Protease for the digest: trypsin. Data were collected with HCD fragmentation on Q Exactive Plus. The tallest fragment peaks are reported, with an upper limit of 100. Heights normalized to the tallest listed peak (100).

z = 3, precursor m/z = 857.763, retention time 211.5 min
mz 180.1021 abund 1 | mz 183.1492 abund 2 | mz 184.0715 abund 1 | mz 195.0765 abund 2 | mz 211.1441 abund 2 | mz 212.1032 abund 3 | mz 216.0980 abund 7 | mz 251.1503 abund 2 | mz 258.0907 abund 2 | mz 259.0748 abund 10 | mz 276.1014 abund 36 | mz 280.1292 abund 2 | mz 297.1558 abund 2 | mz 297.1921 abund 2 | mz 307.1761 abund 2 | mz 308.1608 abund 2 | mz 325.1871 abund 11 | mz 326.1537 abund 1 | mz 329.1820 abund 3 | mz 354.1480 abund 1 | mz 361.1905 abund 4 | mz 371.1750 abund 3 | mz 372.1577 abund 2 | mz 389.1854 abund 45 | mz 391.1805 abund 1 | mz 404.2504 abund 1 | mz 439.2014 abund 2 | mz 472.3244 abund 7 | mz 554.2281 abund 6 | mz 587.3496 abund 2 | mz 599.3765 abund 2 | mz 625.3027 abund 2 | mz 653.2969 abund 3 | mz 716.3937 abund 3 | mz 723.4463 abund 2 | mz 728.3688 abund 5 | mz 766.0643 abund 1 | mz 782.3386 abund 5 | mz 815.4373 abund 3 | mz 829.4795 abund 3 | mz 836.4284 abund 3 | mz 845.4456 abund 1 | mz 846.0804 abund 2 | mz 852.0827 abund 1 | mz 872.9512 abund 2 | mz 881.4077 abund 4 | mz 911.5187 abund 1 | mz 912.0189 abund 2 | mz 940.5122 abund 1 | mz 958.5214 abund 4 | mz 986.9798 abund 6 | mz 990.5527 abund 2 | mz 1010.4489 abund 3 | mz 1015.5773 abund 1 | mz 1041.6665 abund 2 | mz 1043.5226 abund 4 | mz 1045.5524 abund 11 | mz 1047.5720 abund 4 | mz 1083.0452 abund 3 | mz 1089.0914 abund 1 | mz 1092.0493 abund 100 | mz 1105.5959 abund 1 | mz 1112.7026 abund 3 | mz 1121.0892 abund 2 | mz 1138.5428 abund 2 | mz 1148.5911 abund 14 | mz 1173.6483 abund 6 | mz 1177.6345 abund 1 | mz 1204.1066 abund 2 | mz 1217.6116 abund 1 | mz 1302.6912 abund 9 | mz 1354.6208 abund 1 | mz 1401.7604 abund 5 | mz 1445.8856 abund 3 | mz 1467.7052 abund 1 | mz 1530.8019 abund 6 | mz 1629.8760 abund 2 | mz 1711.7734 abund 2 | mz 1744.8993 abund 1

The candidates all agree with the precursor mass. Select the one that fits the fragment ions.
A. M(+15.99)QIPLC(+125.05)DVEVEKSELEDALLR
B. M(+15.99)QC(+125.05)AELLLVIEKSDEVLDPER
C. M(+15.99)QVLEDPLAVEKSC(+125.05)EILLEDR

Option A, M(+15.99)QIPLC(+125.05)DVEVEKSELEDALLR. b and y ion matches: 20 for A, 2 for B and 2 for C.

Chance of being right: 99%
Assigned peaks: 183.15: int IP-CO; 211.14: int IP; 212.10: b(2)-CH4SO; 258.09: b(2)-H2O; 259.07: b(2)-NH3; 276.10: b(2); 325.19: b(3)-CH4SO; 361.19: a(3); 371.18: b(3)-H2O; 372.16: b(3)-NH3; 389.19: b(3); 439.20: int PLC(+125.05); 472.32: y(4); 554.23: int PLC(+125.05)D; 587.35: y(5); 653.30: int PLC(+125.05)DV; 716.39: y(6); 728.37: y(18)³⁺; 766.06: y(19)³⁺; 782.34: int PLC(+125.05)DVE; 815.44: y(14)²⁺; 829.48: y(7); 836.43: precursor-CH4SO³⁺; 852.08: precursor-NH3³⁺; 872.95: y(15)²⁺; 940.51: y(8)-H2O; 958.52: y(8); 986.98: y(16)²⁺; 1043.52: y(17)²⁺; 1045.55: y(9); 1083.05: y(18)-H2O²⁺; 1092.05: y(18)²⁺; 1148.59: y(19)²⁺; 1173.65: y(10); 1204.11: y(20)-NH3²⁺; 1302.69: y(11); 1401.76: y(12); 1530.80: y(13); 1629.88: y(14); 1744.90: y(15)